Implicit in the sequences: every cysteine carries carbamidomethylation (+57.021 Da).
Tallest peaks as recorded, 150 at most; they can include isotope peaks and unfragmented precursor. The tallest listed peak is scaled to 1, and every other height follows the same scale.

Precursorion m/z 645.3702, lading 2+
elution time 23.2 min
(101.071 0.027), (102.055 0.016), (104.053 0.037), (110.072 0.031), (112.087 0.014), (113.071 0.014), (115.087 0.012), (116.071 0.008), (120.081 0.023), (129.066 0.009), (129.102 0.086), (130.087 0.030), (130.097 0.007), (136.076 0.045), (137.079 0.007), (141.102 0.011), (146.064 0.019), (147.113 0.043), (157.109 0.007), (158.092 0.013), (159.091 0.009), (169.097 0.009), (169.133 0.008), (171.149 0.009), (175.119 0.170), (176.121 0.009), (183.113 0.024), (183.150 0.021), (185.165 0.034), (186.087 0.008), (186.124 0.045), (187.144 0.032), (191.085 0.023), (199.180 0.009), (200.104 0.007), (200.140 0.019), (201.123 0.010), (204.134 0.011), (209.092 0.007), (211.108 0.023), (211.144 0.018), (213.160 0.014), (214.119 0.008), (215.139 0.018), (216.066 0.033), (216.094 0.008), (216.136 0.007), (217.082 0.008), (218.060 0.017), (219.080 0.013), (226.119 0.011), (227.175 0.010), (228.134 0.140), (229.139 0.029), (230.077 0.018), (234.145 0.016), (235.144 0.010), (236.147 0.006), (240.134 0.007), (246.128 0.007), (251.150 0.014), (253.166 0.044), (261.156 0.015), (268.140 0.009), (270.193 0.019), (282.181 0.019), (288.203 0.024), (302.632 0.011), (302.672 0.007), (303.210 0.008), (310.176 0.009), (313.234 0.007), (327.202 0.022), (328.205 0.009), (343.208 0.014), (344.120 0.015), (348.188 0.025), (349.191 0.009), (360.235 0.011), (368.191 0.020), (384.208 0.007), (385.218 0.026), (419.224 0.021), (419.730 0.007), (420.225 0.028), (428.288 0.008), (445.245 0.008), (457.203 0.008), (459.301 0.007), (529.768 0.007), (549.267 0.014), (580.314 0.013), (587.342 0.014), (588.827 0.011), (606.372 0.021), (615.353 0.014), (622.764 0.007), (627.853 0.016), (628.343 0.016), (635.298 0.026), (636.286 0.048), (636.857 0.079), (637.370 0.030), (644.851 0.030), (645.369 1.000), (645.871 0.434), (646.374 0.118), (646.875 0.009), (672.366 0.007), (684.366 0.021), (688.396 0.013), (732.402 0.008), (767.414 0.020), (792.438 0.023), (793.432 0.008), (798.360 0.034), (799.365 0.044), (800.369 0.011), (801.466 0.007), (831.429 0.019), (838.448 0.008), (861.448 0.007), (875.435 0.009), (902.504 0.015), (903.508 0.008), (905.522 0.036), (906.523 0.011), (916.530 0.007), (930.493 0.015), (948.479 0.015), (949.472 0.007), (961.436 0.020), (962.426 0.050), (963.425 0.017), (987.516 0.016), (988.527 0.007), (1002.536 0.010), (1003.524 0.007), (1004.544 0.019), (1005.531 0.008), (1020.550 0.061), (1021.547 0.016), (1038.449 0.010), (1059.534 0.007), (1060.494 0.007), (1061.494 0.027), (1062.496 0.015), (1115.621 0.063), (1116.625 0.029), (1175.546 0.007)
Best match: IRDLGEFVGKR
Reliability: very high, 99%
Mods: none
Theoretical neutral mass: 1288.7252 Da
Intensity explained: 54%
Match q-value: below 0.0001
Observed mass: 1288.726 Da
Order not fixed by the main ion series: G5-E6
Annotated peaks: y1 at 175.119; y2 at 303.210; y3 at 360.235; y4 at 459.301; y5 at 606.372; y7 at 792.438; y8 at 905.522; y9 at 1020.550; y10(2+) at 588.827; b2 at 270.193; b3 at 385.218; b6 at 684.366; b7 at 831.429; b9 at 987.516; b10 at 1115.621; y1-H2O at 157.109; y1-NH3 at 158.092; y3-NH3 at 343.208; y9-H2O at 1002.536; y9-NH3 at 1003.524; y10-NH3(2+) at 580.314; b2-NH3 at 253.166; b3-NH3 at 368.191; parent-NH3(2+) at 636.857; parent(2+) at 645.369; E immonium at 102.055; R-NH3 immonium at 112.087; F immonium at 120.081; y1 isotope at 176.121; parent(2+) isotope at 645.871; parent(2+) 2nd isotope at 646.374; parent(2+) 3rd isotope at 646.875; y8 isotope at 906.523; b9 isotope at 988.527; y9 isotope at 1021.547; b10 isotope at 1116.625
Another precursor seems to contribute: INVYYSEASGGK (2+, m/z 644.31): y1 at 147.113; y2 at 204.134; b2 at 228.134; y3 at 261.156; b3 at 327.202; y4 at 348.188; y5 at 419.224; y7 at 635.298; y8 at 798.360; y10 at 1060.494

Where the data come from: Sample species: Echinococcus multilocularis. Digest: trypsin. The method of fragmentation was HCD.